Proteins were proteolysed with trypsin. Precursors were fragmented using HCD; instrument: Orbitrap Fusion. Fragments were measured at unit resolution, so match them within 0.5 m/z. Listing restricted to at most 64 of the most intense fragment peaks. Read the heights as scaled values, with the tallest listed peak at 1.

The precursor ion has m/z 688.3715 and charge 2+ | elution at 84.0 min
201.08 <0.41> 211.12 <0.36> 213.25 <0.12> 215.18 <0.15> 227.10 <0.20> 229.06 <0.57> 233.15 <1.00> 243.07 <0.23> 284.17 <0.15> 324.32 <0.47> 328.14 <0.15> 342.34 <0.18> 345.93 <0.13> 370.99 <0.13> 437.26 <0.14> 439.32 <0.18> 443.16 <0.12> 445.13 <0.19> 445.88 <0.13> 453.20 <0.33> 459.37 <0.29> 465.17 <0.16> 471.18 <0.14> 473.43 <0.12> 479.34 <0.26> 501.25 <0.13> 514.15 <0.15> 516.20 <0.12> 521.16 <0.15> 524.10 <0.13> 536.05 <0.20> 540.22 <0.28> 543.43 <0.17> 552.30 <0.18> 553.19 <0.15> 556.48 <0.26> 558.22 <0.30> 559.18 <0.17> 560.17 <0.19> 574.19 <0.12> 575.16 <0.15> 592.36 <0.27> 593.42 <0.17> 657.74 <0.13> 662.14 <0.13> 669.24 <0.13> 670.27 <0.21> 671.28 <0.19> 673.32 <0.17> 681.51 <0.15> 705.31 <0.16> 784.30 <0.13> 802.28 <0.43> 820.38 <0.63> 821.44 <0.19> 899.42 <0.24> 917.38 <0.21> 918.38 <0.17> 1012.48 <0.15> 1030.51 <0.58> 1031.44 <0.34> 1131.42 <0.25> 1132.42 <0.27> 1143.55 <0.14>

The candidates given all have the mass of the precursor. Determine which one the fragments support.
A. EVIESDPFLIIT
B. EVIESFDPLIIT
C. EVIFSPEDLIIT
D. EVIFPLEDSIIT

Final answer: B, EVIESFDPLIIT.

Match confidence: very high
Ion assignments: 233.15 (y2), 820.38 (b7), 1030.51 (b9), 229.06 (b2), 802.28 (b7-H2O), 201.08 (a2), 211.12 (b2-H2O), 1031.44 (b9 13C), 453.20 (b4-H2O), 558.22 (b5), 459.37 (y4), 540.22 (b5-H2O), 556.48 (y5), 899.42 (b8-H2O), 917.38 (b8), 821.44 (b7 13C), 342.34 (b3), 705.31 (b6), 1012.48 (b9-H2O), 215.18 (y2-H2O), 471.18 (b4), 1143.55 (b10), 443.16 (a4)